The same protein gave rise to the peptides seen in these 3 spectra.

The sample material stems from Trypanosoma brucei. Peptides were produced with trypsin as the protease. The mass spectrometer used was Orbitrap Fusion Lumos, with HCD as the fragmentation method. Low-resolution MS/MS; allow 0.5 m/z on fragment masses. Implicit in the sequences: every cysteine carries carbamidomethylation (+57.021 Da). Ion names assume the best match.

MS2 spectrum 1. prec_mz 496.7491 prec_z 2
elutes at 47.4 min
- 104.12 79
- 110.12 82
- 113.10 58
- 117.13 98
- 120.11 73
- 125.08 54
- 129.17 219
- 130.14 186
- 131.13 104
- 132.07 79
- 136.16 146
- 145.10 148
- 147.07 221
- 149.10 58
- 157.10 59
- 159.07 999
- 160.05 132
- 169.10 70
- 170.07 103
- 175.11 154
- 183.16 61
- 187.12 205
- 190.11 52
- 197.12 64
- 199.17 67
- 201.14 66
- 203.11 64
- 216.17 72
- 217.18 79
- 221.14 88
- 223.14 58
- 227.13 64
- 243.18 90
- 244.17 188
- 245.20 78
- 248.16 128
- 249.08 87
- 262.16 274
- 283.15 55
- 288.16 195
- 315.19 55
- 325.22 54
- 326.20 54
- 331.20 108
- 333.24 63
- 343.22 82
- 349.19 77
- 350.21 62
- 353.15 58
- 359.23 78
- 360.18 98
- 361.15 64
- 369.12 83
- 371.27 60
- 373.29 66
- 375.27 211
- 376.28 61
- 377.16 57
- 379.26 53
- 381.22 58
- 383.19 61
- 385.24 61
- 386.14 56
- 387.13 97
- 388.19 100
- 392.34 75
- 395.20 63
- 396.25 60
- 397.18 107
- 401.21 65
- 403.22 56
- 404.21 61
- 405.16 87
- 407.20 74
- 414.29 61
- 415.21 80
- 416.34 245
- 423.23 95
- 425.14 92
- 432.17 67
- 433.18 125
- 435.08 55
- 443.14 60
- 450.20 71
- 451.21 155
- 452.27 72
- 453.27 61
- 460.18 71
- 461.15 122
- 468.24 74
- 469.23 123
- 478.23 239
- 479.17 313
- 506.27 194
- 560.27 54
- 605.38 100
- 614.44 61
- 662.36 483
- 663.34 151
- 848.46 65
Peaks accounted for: y1 +K 147.07 | y2 +D 262.16 | y3 +I 375.27 | y4 +M 506.27 | y5 +V 605.38 | y6 +G 662.36 | y7 +W 848.46 | b2 +SG 145.10 | b3 +W 331.20 | b4 +G 388.19 | y1-H2O 129.17 | y2-H2O 244.17 | b5-H2O 469.23 | a2 117.13 | a4 360.18 | imm(M) 104.12 | imm(W) 159.07 | y3 iso1 376.28 | y6 iso1 663.34
Suggested sequence: SGWGVMIDK (prob. 0.99)

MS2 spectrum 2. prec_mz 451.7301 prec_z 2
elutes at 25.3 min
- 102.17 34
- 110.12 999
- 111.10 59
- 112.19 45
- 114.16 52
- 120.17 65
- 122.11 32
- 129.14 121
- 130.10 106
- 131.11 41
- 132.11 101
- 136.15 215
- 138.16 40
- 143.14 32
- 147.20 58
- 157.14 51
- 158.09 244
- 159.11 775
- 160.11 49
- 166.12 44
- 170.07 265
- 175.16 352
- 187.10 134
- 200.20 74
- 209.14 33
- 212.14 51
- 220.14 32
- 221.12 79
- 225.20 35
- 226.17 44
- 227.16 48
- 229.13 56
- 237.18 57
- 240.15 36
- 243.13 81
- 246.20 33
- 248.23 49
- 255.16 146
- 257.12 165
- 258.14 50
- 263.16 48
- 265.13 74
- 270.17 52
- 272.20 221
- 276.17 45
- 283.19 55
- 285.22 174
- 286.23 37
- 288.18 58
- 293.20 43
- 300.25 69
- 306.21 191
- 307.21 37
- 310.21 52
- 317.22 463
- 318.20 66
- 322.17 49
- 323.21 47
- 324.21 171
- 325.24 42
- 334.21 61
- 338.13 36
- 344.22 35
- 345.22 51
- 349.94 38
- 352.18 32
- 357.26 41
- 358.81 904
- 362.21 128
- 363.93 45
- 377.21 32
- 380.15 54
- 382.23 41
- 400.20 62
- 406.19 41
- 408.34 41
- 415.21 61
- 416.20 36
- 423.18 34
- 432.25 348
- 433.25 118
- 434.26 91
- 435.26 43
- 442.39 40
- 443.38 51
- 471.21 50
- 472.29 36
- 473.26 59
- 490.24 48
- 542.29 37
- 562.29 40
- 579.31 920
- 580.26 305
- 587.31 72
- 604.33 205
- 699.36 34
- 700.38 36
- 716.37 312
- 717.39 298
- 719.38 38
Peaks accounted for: y1 +R 175.16 | y2 +A 246.20 | y3 +A 317.22 | y4 +D 432.25 | y5 +F 579.31 | y6 +H 716.37 | y6++ 358.81 | b2 +SV 187.10 | b3 +H 324.21 | b4 +F 471.21 | y1-H2O 157.14 | y1-NH3 158.09 | y2-NH3 229.13 | y4-NH3 415.21 | y5-NH3 562.29 | y6-NH3 699.36 | b2-NH3 170.07 | b3-H2O 306.21 | a2 159.11 | imm(H) 110.12 | imm(F) 120.17 | y4 iso1 433.25 | y5 iso1 580.26
Suggested sequence: SVHFDAAR (prob. 0.99)

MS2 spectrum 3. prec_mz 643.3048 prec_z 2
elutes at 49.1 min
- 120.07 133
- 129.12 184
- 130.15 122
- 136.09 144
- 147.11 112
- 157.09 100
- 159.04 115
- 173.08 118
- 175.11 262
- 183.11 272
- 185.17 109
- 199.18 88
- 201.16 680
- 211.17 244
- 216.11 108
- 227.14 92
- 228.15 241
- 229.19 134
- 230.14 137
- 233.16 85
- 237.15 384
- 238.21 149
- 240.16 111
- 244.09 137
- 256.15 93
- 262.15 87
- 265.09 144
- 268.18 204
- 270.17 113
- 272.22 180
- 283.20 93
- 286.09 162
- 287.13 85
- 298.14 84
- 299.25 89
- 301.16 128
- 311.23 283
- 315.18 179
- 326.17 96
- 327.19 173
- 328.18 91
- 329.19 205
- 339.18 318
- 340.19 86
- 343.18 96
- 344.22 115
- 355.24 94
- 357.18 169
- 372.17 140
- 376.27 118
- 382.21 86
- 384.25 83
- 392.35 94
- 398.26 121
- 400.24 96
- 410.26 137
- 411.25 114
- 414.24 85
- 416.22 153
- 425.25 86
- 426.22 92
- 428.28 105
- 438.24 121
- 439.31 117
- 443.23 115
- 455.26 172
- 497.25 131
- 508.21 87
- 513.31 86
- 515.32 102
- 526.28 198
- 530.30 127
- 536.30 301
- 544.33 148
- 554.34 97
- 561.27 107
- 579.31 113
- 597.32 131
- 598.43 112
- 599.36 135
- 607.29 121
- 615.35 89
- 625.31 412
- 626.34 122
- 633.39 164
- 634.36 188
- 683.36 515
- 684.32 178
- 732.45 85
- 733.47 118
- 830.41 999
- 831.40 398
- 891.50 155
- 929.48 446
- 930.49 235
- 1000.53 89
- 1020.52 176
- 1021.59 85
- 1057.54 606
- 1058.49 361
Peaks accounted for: y1 +R 175.11 | y3 +SN 376.27 | y4 +C 536.30 | y5 +F 683.36 | y6 +F 830.41 | y7 +V 929.48 | y8 +A 1000.53 | y9 +G 1057.54 | b2 +EV 229.19 | b3 +G 286.09 | b4 +A 357.18 | y2-NH3 272.22 | b2-H2O 211.17 | b3-H2O 268.18 | b4-H2O 339.18 | b5-H2O 438.24 | b7-H2O 732.45 | a2 201.16 | a4 329.19 | p-H2O++ 634.36 | imm(F) 120.07 | y5 iso1 684.32 | y6 iso1 831.40 | y7 iso1 930.49 | y9 iso1 1058.49
Suggested sequence: EVGAVFFCSNR (prob. 0.99)

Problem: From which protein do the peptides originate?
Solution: Uncharacterized protein (Tb10.70.3940, Q38BP8).